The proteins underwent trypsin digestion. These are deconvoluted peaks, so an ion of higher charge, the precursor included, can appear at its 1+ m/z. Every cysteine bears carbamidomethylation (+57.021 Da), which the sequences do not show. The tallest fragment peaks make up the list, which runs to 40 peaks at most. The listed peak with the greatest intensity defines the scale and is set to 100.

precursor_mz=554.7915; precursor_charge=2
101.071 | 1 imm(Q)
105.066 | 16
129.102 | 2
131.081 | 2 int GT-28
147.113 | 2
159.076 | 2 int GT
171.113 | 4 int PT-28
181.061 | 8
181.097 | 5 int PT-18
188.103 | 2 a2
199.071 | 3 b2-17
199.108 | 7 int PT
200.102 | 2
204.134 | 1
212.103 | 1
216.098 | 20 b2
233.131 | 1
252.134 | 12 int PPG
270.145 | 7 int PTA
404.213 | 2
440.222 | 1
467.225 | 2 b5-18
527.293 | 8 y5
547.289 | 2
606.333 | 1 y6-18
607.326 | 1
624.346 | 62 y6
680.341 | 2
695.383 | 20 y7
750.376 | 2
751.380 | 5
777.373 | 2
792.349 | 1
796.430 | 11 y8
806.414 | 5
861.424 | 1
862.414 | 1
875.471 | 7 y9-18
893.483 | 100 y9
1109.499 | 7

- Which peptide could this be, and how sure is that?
  SQPTAPPGTPR (high)

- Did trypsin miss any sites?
  Missed sites: 0.